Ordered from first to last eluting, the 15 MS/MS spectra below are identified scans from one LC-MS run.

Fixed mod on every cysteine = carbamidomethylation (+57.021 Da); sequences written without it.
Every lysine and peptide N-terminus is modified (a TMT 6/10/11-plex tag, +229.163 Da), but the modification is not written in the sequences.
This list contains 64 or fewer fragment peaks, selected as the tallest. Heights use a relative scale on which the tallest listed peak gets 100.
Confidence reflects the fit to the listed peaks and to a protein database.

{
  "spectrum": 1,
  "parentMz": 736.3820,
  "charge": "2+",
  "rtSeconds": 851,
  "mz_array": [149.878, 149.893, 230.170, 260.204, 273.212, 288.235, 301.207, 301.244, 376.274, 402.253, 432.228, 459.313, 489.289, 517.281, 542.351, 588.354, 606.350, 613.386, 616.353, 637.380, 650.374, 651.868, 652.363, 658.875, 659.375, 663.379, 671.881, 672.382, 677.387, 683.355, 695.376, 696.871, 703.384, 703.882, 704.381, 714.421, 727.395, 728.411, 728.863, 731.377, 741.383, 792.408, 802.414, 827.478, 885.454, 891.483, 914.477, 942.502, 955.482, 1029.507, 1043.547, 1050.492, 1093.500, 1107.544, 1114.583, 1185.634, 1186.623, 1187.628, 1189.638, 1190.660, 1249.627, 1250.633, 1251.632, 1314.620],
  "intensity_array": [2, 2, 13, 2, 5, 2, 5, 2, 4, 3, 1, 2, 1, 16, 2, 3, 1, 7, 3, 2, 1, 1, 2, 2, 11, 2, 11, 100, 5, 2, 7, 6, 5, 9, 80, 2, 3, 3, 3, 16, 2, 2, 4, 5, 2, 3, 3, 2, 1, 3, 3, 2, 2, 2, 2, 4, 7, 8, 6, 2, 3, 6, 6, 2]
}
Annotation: y1 +K at 376.274; y4 +AM(+15.99)M(+15.99) at 741.383; y6 +VD at 955.482; b1 +A at 301.207; b2 +T at 402.253; b3 +D at 517.281; b4 +V at 616.353; b5 +D at 731.377; b6 +A at 802.414; y2-CH4SO at 459.313; y3-CH4SO at 606.350; y4-CH4SO at 677.387; y5-CH4SO at 792.408; y6-CH4SO at 891.483; b7-CH4SO at 885.454; a1 at 273.212; a3 at 489.289; a4 at 588.354; a5 at 703.384; prec-CH4SO^2 at 704.381; whole tag at 230.170
Candidate: ATDVDAM(+15.99)M(+15.99)K (strong)
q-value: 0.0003
Order not shown by the fragments: none

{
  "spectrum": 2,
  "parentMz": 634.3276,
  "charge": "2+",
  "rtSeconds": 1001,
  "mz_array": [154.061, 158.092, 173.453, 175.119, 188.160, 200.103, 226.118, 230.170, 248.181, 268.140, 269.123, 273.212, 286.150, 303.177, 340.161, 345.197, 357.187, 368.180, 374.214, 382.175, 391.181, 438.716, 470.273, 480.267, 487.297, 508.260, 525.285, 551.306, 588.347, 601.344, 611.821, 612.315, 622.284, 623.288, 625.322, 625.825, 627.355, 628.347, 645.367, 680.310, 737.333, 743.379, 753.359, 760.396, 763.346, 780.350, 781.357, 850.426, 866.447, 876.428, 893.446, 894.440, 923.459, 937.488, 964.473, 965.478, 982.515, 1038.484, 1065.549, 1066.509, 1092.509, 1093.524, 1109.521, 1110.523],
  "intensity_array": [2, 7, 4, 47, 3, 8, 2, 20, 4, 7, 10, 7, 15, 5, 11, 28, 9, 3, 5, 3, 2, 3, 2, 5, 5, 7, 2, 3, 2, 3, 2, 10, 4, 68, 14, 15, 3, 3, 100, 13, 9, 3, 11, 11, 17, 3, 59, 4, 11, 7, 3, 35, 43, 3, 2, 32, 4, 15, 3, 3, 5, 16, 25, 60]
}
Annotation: y1 +R at 175.119; y2 +Q at 303.177; y3 +A at 374.214; y4 +L at 487.297; y5 +T at 588.347; y6 +G at 645.367; y7 +D at 760.396; y8 +Y at 923.459; b1 +D at 345.197; b2 +Y at 508.260; b3 +D at 623.288; b4 +G at 680.310; b5 +T at 781.357; b6 +L at 894.440; b7 +A at 965.478; y1-NH3 at 158.092; y2-NH3 at 286.150; y3-NH3 at 357.187; y4-NH3 at 470.273; y6-H2O at 627.355; y6-NH3 at 628.347; b5-H2O at 763.346; b6-H2O at 876.428; a2 at 480.267; a5 at 753.359; a6 at 866.447; a7 at 937.488; prec-H2O^2 at 625.322; internal-AQ at 200.103; whole tag at 230.170; prec-H2O^2+i at 625.825
Candidate: DYDGTLAQR (very strong)
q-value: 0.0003
Order not shown by the fragments: none

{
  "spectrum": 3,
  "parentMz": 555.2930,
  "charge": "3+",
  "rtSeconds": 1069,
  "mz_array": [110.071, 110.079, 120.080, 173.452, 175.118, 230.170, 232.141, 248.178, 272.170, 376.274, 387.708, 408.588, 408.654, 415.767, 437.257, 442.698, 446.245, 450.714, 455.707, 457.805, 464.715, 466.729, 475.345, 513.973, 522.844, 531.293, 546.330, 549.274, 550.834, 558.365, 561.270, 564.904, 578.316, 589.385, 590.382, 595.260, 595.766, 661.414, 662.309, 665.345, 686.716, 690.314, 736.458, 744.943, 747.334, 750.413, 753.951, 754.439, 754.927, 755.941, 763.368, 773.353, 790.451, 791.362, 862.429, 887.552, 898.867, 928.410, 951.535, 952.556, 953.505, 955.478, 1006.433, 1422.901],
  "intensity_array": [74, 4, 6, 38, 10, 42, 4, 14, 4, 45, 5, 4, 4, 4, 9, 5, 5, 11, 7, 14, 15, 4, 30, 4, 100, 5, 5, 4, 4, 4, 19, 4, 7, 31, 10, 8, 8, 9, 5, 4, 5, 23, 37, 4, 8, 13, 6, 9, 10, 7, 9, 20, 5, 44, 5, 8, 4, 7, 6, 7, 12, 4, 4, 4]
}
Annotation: y1 +K at 376.274; y2 +V at 475.345; y3 +N at 589.385; y4 +F at 736.458; y5^2 +H at 437.257; b2 +TD at 446.245; b3 +D at 561.270; b4 +E at 690.314; b5 +T at 791.362; b6 +H at 928.410; b6^2 at 464.715; b8^2 +FN at 595.260; b5-H2O at 773.353; b6-H2O^2 at 455.707; a5 at 763.368; imm(H) at 110.071; imm(F) at 120.080; whole tag at 230.170; b8^2+i at 595.766
Candidate: TDDETHFNVK (very strong)
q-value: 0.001
Order not shown by the fragments: T1-D2

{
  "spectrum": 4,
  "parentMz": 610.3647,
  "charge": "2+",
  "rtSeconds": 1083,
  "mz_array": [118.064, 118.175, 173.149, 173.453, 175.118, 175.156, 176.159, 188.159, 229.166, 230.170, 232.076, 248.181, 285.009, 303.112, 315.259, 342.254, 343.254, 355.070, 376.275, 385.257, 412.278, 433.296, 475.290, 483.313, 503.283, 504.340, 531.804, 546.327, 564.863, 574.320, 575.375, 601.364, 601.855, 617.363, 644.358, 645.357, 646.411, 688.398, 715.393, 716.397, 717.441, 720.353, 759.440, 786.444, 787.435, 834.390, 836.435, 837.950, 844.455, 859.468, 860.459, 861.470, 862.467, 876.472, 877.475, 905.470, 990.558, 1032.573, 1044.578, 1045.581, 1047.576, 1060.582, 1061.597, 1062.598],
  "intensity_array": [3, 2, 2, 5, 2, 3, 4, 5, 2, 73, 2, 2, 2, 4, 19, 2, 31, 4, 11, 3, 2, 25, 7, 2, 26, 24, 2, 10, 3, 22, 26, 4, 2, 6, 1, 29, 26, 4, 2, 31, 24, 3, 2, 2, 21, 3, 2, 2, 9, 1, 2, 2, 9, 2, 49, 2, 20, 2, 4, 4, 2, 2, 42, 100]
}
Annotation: y1 +K at 376.275; y2 +G at 433.296; y3 +A at 504.340; y4 +A at 575.375; y5 +A at 646.411; y6 +A at 717.441; y7 +C at 877.475; b1 +L at 343.254; b2 +C at 503.283; b3 +A at 574.320; b4 +A at 645.357; b5 +A at 716.397; b6 +A at 787.435; b7 +G at 844.455; y7-NH3 at 860.459; a1 at 315.259; a2 at 475.290; a3 at 546.327; a4 at 617.363; a5 at 688.398; a6 at 759.440; prec-H2O^2 at 601.364; prec-NH3^2 at 601.855; internal-CA at 232.076; internal-CAA at 303.112; whole tag at 230.170
Candidate: LCAAAAGK (very strong)
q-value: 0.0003
Order not shown by the fragments: none

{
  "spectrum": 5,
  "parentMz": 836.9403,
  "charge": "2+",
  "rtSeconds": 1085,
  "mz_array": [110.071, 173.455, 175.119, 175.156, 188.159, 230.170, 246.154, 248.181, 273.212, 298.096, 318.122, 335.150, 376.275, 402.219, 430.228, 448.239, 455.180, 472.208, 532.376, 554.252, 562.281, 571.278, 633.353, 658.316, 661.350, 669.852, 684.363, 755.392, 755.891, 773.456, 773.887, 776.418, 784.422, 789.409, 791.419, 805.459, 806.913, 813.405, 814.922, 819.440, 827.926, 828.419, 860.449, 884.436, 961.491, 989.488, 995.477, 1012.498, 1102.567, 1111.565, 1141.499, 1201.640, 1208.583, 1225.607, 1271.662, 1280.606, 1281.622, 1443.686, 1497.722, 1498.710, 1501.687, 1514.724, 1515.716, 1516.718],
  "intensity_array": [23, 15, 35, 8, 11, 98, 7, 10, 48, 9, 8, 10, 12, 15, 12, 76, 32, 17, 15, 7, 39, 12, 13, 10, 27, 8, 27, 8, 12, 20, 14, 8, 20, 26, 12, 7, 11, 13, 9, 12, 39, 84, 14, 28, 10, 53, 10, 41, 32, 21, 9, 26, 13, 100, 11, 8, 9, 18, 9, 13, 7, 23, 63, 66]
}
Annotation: y1 +K at 376.275; y2 +R at 532.376; y9 at 1271.662; b2 +GD at 402.219; b9 at 1141.499; prec-H2O^2 at 827.926; prec-NH3^2 at 828.419; whole tag at 230.170
Candidate: GDFMSGTTDRK (strong)
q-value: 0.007
Order not shown by the fragments: G1-D2, F3-D9

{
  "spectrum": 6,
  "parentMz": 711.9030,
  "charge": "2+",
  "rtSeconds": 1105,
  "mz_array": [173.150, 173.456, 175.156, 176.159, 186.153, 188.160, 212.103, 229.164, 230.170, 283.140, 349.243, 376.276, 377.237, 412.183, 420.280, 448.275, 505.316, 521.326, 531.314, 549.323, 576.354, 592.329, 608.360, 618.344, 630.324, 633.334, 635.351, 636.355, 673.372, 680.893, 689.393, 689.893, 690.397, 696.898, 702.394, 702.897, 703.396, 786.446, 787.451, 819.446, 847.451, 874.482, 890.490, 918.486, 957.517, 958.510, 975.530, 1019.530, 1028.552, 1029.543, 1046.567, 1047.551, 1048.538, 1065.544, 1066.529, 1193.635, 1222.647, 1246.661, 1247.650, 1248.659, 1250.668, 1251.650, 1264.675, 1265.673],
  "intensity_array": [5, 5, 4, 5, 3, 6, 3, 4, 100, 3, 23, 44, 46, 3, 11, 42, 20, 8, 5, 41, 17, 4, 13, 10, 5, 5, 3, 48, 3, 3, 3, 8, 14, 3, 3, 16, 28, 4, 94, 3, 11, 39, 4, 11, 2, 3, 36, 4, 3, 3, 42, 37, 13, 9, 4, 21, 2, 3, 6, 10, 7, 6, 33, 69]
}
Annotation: y1 +K at 376.276; y2 +E at 505.316; y3 +A at 576.354; y4 +N at 690.397; y5 +P at 787.451; y6 +S at 874.482; y7 +T at 975.530; y8 +A at 1046.567; b1 +F at 377.237; b2 +A at 448.275; b3 +T at 549.323; b4 +S at 636.355; b6 +PN at 847.451; b7 +A at 918.486; y4-NH3 at 673.372; y7-H2O at 957.517; y7-NH3 at 958.510; y8-H2O at 1028.552; y8-NH3 at 1029.543; b3-H2O at 531.314; b4-H2O at 618.344; a1 at 349.243; a2 at 420.280; a3 at 521.326; a4 at 608.360; a7 at 890.490; prec-H2O^2 at 702.897; prec-NH3^2 at 703.396; internal-PN at 212.103; internal-PNA at 283.140; internal-PNAE at 412.183; whole tag at 230.170
Candidate: FATSPNAEK (very strong)
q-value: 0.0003
Order not shown by the fragments: none

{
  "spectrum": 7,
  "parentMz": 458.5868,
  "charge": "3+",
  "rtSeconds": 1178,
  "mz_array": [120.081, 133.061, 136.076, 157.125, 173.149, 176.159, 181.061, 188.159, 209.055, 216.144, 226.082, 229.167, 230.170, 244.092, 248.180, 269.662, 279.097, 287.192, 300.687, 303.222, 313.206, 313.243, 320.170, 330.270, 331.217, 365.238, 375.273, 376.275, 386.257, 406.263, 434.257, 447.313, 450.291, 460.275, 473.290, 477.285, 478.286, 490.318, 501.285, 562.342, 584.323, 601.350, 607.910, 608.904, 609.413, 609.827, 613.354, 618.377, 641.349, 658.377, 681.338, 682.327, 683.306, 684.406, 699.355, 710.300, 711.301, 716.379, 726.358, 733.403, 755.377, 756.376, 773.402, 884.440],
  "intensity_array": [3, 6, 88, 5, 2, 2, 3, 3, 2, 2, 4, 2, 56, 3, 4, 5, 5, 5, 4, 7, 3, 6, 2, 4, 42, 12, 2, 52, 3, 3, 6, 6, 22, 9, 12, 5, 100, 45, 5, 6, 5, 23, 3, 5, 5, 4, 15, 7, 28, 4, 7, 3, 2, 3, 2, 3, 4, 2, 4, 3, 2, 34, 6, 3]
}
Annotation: y1 +K at 376.275; y2 +N at 490.318; y3 +Q at 618.377; y4 +D at 733.403; b1 +T at 331.217; b2 +F at 478.286; b3 +Y at 641.349; b4 +D at 756.376; b5 +Q at 884.440; y2-NH3 at 473.290; y3-NH3 at 601.350; y4-NH3 at 716.379; b2-H2O at 460.275; a1 at 303.222; a2 at 450.291; a3 at 613.354; internal-DQ at 244.092; internal-YD at 279.097; imm(F) at 120.081; imm(Y) at 136.076; whole tag at 230.170
Candidate: TFYDQNK (very strong)
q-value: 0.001
Order not shown by the fragments: none

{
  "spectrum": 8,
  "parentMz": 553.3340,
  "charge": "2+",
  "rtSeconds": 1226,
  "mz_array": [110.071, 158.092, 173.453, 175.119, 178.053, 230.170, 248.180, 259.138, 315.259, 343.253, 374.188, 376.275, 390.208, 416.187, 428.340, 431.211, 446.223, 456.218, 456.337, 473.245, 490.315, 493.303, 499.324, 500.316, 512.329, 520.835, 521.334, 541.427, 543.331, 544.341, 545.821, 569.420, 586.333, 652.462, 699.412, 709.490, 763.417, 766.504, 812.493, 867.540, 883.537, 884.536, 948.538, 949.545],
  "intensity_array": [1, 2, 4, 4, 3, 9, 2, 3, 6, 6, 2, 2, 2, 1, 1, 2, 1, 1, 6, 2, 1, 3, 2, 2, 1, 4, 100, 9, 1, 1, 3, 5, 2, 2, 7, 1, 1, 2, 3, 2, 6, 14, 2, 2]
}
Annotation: y1 +R at 175.119; y4 +GGT at 390.208; y7 +LIM(+15.99) at 763.417; b1 +I at 343.253; b2 +L at 456.337; b3 +I at 569.420; y1-NH3 at 158.092; y2-NH3 at 259.138; y5-CH4SO at 473.245; y6-CH4SO at 586.333; y7-CH4SO at 699.412; b4-CH4SO at 652.462; b6-CH4SO at 766.504; b6-H2O at 812.493; a1 at 315.259; a2 at 428.340; a3 at 541.427; prec-CH4SO^2 at 521.334; whole tag at 230.170
Candidate: ILIM(+15.99)GGTR (very strong)
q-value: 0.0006
Order not shown by the fragments: G5-T7

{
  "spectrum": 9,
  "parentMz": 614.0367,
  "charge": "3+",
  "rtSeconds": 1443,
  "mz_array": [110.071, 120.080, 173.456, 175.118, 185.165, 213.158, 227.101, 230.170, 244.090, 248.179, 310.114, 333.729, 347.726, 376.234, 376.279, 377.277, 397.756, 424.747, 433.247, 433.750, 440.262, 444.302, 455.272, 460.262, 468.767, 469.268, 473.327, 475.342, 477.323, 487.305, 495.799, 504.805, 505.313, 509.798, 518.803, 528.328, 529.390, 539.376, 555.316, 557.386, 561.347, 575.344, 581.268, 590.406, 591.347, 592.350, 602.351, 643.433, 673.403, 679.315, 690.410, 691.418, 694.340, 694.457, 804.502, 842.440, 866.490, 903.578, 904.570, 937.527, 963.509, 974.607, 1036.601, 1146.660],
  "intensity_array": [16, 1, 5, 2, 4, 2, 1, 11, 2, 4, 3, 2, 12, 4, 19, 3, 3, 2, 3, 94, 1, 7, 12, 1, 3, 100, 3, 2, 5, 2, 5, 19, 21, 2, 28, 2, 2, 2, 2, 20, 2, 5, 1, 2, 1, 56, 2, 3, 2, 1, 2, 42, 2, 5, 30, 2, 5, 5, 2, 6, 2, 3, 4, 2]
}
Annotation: y1 +K at 376.279; y2 +E at 505.313; y3 +S at 592.350; y4 +V at 691.418; y5 +L at 804.502; y6 +V at 903.578; y7 +A at 974.607; y9 +GD at 1146.660; b2 +IT at 444.302; b3 +L at 557.386; b4^2 +H at 347.726; b5^2 +G at 376.234; b6 +D at 866.490; b6^2 at 433.750; b7 +A at 937.527; b7^2 at 469.268; b8 +V at 1036.601; b8^2 at 518.803; b9^2 +L at 575.344; y2-H2O at 487.305; y4-H2O at 673.403; b3-H2O at 539.376; b6-H2O^2 at 424.747; b7-H2O^2 at 460.262; b8-H2O^2 at 509.798; a3 at 529.390; internal-VL-CO at 185.165; internal-VL at 213.158; internal-GDA at 244.090; internal-HGD at 310.114; imm(H) at 110.071; whole tag at 230.170
Candidate: ITLHGDAVLVSEK (very strong)
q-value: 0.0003
Order not shown by the fragments: I1-T2

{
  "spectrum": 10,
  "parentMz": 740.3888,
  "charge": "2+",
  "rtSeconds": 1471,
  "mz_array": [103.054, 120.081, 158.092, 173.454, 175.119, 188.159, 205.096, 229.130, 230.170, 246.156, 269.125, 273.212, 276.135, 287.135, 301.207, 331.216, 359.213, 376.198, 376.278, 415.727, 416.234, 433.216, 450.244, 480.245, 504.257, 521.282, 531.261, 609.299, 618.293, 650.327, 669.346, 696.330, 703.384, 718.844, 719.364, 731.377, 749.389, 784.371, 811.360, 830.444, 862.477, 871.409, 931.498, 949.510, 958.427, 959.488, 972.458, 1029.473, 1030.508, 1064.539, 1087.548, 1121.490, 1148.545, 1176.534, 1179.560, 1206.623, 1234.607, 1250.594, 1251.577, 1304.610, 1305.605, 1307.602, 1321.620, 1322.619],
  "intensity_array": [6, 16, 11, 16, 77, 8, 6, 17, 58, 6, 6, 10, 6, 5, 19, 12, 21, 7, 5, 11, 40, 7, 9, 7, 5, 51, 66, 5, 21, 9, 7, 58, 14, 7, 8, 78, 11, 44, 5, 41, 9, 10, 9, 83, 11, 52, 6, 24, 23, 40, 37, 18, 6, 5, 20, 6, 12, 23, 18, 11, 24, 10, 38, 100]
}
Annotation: y1 +R at 175.119; y2 +A at 246.156; y4 +GF at 450.244; y5 +A at 521.282; y6 +E at 650.327; y7 +V at 749.389; y8 +L at 862.477; y9 +S at 949.510; y10 +D at 1064.539; y11 +D at 1179.560; b1 +A at 301.207; b2 +D at 416.234; b3 +D at 531.261; b4 +S at 618.293; b5 +L at 731.377; b6 +V at 830.444; b7 +E at 959.488; b9 +AG at 1087.548; b10 +F at 1234.607; y1-NH3 at 158.092; y2-NH3 at 229.130; y3-NH3 at 376.198; y4-NH3 at 433.216; y5-NH3 at 504.257; y9-H2O at 931.498; a1 at 273.212; a5 at 703.384; a10 at 1206.623; internal-GF at 205.096; internal-AGF at 276.135; imm(F) at 120.081; whole tag at 230.170
Candidate: ADDSLVEAGFAR (very strong)
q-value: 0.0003
Order not shown by the fragments: none

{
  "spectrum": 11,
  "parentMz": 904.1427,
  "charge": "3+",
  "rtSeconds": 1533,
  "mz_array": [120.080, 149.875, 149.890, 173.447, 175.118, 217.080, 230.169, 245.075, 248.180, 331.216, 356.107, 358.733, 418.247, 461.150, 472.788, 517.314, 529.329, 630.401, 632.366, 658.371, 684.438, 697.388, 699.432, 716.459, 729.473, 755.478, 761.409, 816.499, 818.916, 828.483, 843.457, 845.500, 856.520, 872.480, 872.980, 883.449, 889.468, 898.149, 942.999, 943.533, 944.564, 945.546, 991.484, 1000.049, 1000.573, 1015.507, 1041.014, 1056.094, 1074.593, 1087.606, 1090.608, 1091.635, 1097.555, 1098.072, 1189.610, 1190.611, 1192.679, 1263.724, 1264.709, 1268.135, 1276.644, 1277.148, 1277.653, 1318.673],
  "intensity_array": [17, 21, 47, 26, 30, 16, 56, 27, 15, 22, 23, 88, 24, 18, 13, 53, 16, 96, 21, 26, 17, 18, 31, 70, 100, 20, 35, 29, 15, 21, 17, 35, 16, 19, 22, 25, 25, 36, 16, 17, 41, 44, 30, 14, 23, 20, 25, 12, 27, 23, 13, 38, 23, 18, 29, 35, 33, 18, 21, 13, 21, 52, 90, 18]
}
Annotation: y1 +R at 175.118; y4 +PSK at 716.459; y4^2 at 358.733; y5 +E at 845.500; y6 +V at 944.564; y6^2 at 472.788; y7 +F at 1091.635; y8 +T at 1192.679; y9 +A at 1263.724; y9^2 at 632.366; y11^2 +EE at 761.409; y12^2 +D at 818.916; y13^2 +E at 883.449; y15^2 +SE at 991.484; y16^2 +V at 1041.014; y17^2 +L at 1097.555; y19^2 +SV at 1190.611; b1 +T at 331.216; b2 +S at 418.247; b3 +V at 517.314; b4 +L at 630.401; b5 +V at 729.473; b6 +S at 816.499; b7 +E at 945.546; b8 +E at 1074.593; b9 +D at 1189.610; b10 +E at 1318.673; y4-NH3 at 699.432; y5-NH3 at 828.483; prec-H2O^3 at 898.149; internal-SE at 217.080; internal-ED at 245.075; internal-SEED at 461.150; imm(F) at 120.080; whole tag at 230.169
Candidate: TSVLVSEEDEEATFVEPSKR (very strong)
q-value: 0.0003
Order not shown by the fragments: P17-K19

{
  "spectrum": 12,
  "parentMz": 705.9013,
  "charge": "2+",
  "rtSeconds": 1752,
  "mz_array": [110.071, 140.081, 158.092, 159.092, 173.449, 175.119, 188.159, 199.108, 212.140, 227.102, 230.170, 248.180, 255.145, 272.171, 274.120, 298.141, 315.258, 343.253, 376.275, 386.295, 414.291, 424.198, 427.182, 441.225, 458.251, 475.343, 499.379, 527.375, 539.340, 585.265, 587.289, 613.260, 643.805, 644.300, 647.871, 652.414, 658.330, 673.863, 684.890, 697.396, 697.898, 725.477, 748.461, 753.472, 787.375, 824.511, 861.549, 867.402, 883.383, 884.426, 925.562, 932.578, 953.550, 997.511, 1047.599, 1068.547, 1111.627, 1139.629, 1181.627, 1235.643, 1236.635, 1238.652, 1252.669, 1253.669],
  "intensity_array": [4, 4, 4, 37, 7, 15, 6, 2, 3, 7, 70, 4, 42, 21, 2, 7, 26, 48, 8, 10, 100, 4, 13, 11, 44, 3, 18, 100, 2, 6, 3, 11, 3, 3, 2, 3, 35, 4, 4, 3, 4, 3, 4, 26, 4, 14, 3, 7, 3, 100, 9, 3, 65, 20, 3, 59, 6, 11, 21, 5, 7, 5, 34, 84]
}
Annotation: y1 +R at 175.119; y2 +P at 272.171; y3 +W at 458.251; y4 +E at 587.289; y5 +A at 658.330; y6 +E at 787.375; y7 +P at 884.426; y8 +I at 997.511; y9 +A at 1068.547; b1 +L at 343.253; b2 +A at 414.291; b3 +I at 527.375; b5 +PE at 753.472; b6 +A at 824.511; b7 +E at 953.550; b8 +W at 1139.629; y1-NH3 at 158.092; y2-NH3 at 255.145; y3-NH3 at 441.225; y7-NH3 at 867.402; a1 at 315.258; a2 at 386.295; a3 at 499.379; a5 at 725.477; internal-PE-CO at 199.108; internal-PE at 227.102; internal-PEA at 298.141; internal-PEAE at 427.182; internal-PEAEW at 613.260; imm(W) at 159.092; whole tag at 230.170
Candidate: LAIPEAEWPR (very strong)
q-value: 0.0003
Order not shown by the fragments: none

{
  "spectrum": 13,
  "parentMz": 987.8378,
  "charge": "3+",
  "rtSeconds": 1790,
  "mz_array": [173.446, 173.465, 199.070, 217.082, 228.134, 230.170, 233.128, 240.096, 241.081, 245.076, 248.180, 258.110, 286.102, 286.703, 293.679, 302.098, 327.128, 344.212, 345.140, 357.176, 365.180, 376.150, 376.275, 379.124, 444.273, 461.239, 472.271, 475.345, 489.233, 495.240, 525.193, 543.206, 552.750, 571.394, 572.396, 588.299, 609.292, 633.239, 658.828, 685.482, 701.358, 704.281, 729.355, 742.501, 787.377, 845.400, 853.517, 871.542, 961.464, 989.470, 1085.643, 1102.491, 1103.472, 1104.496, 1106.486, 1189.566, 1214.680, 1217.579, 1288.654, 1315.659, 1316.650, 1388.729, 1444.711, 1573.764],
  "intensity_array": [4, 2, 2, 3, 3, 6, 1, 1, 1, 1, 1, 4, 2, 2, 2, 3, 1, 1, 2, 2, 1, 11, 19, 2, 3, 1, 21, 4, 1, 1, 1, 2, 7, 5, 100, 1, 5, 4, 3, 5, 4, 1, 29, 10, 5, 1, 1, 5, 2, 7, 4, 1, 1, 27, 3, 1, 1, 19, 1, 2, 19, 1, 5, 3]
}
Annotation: y1 +K at 376.275; y2 +V at 475.345; y3 +P at 572.396; y3^2 at 286.703; y4 +I at 685.482; y5 +G at 742.501; y6 +E at 871.542; y8 +VD at 1085.643; y9 +E at 1214.680; b2 +GG at 344.212; b3 +Q at 472.271; b5 +PC at 729.355; b7 +PY at 989.470; b8 +D at 1104.496; b9 +I at 1217.579; b10 +V at 1316.650; b11 +Q at 1444.711; b12 +E at 1573.764; a3 at 444.273; a5 at 701.358; a10 at 1288.654; internal-ES-H2O at 199.070; internal-ES at 217.082; internal-VQ at 228.134; internal-QE-H2O at 240.096; internal-DE at 245.076; internal-QE at 258.110; internal-DEG at 302.098; internal-QES-H2O at 327.128; internal-QES at 345.140; internal-VQE at 357.176; internal-PYD at 376.150; internal-PYDI at 489.233; internal-PYDIV at 588.299; whole tag at 230.170
Candidate: GGQPCPYDIVQESSEVDEGIPVK (very strong)
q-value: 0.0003
Order not shown by the fragments: G1-G2, P4-C5, P6-Y7, V16-D17

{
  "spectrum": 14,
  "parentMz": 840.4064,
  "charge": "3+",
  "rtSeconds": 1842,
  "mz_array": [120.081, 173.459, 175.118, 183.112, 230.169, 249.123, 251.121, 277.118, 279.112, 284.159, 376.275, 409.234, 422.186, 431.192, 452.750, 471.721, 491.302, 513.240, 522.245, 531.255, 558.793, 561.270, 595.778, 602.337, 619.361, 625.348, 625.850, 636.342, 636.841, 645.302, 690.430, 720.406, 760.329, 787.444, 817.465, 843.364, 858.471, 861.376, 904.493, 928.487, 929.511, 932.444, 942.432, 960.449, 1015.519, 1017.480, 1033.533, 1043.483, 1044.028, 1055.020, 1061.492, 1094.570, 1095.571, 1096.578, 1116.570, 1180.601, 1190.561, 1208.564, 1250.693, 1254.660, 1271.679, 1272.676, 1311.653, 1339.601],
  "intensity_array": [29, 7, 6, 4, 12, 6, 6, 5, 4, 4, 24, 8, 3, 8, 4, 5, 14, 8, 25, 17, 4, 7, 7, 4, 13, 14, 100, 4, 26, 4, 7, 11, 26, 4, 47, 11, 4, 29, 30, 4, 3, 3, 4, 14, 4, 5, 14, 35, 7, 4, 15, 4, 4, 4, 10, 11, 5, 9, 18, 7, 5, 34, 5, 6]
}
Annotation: y1 +K at 376.275; y2 +D at 491.302; y3 +Q at 619.361; y4 +T at 720.406; y5 +P at 817.465; y5^2 at 409.234; y6 +S at 904.493; y6^2 at 452.750; y7 +E at 1033.533; y8 +F at 1180.601; y9 +M at 1311.653; b3 +ADD at 531.255; b5 +GG at 645.302; b6 +D at 760.329; b7 +T at 861.376; b8 +V at 960.449; b9 +T at 1061.492; b10 +F at 1208.564; b11 +M at 1339.601; y3-NH3 at 602.337; y7-H2O at 1015.519; b7-H2O at 843.364; b8-H2O at 942.432; b9-H2O at 1043.483; b10-H2O at 1190.561; a8 at 932.444; internal-TF at 249.123; internal-FE at 277.118; imm(F) at 120.081; whole tag at 230.169
Candidate: ADDGGDTVTFMFESPTQDK (very strong)
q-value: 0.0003
Order not shown by the fragments: A1-D3

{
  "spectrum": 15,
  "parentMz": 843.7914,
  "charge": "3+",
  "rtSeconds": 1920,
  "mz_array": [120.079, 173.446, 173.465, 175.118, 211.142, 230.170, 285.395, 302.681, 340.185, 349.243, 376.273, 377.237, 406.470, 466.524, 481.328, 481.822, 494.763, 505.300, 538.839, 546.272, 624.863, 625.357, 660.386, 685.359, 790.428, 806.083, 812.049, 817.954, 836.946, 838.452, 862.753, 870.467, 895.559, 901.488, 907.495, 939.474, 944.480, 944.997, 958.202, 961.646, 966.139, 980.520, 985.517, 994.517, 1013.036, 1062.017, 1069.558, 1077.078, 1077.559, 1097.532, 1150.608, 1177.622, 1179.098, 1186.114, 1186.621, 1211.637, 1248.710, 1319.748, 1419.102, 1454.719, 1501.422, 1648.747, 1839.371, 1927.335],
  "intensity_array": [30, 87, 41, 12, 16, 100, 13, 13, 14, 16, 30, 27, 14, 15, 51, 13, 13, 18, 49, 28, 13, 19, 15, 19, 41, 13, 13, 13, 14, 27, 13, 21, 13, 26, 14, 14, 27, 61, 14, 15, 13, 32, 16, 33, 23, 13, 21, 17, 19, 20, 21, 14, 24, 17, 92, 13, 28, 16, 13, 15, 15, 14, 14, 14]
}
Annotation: y1 +K at 376.273; y4 +VKE at 961.646; y4^2 at 481.328; y5^2 +D at 538.839; y7 +GD at 1248.710; y7^2 at 624.863; y8 +A at 1319.748; y8^2 at 660.386; y11^2 +CFL at 870.467; y15^2 at 1077.078; b1 +F at 377.237; b2 +Q at 505.300; b5 +GLD at 790.428; b7 +CF at 1097.532; b14^2 at 1013.036; b15^2 +E at 1077.559; a1 at 349.243; imm(F) at 120.079; whole tag at 230.170
Candidate: FQGLDCFLAGDDVKEK (very strong)
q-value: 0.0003
Order not shown by the fragments: G3-D5, C6-F7, G10-D11, V13-K14

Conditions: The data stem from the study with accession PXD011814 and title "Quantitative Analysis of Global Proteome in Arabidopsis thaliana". Source species: Arabidopsis thaliana. Conditions of this sample: material: seedling. The protein sample was treated with trypsin for digestion. Acquisition details: instrument Q Exactive, fragmentation HCD.